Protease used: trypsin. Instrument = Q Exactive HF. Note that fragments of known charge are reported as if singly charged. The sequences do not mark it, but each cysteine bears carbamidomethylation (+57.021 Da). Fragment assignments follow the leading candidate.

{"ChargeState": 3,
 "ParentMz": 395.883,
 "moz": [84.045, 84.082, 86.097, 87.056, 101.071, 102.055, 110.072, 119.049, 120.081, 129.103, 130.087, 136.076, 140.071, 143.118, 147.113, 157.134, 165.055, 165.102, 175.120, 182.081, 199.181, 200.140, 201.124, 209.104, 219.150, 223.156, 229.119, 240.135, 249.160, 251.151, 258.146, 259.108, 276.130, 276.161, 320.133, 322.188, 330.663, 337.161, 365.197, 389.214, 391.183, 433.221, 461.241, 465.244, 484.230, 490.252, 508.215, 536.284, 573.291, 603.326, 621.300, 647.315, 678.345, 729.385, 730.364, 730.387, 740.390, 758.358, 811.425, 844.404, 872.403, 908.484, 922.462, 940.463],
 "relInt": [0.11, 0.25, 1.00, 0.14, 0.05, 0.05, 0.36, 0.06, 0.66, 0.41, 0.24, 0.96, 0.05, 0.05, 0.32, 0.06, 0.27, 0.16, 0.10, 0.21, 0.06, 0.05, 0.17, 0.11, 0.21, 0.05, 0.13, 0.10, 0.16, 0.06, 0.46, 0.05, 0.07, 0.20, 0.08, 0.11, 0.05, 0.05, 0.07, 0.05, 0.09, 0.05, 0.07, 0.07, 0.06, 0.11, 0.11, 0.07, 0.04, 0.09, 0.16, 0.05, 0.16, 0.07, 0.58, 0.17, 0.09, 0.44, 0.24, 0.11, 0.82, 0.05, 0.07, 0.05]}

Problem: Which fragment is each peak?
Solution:
| m/z | ion |
|---|---|
| 147.113 | y1 |
| 391.183 | y3 |
| 490.252 | y4 |
| 603.326 | y5 |
| 740.390 | y6 |
| 811.425 | y7 |
| 129.103 | y1-18 |
| 130.087 | y1-17 |
| 258.146 | y2-18 |
| 922.462 | y8-17 |
| 461.241 | y8-18^2+ |
| 219.150 | a2 |
| 322.188 | AHI internal |
| 337.161 | QAH internal |
| 465.244 | HIVD internal |
| 484.230 | FQAH internal |
| 84.045 | imm. E-18 |
| 84.082 | imm. K-17 |
| 86.097 | imm. L/I |
| 101.071 | imm. Q |
| 102.055 | imm. E |
| 110.072 | imm. H |
| 120.081 | imm. F |

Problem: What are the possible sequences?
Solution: VFQAHIVDEK [90%]